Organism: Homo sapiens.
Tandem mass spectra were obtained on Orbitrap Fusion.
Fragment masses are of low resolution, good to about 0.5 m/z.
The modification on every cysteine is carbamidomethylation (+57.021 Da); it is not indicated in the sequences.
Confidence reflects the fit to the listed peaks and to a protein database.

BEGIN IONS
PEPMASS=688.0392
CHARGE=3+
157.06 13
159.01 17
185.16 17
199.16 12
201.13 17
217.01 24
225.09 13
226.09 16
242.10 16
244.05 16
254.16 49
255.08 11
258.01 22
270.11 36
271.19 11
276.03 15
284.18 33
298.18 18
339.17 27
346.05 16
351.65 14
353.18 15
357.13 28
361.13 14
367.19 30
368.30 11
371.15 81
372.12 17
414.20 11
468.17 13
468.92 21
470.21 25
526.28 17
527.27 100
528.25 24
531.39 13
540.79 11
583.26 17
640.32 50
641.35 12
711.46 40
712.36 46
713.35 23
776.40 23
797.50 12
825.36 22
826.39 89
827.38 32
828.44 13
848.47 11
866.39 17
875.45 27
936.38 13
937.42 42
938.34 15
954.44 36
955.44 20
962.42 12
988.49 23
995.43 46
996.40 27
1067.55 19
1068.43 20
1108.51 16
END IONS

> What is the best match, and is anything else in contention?
FK[Label:13C(6)15N(2)]PGVISEELQDALGVTDK[Label:13C(6)15N(2)]
Reliability: 0.99

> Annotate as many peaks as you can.
mz,ion
270.11,y2
284.18,b2
353.18,a3 or y3-H2O
371.15,y3
372.12,y3 isotope
470.21,y4
527.27,y5
528.25,y5 isotope
640.32,y6
641.35,y6 isotope
711.46,y7
712.36,b13^2
826.39,y8
827.38,y8 isotope
848.47,b8-H2O
866.39,b8
954.44,y9 or b18^2
995.43,b9
996.40,b9 isotope
1067.55,y10
1108.51,b10

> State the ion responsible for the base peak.
You are looking at y5 at m/z 527.27, which corresponds to the last 5 residues (GVTDK), charge 1+.

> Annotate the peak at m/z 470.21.
The signal at m/z 470.21 is annotated y4: the last 4 residues (VTDK), charge 1+.

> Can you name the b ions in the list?
b2, b8, b9, b10 and b13.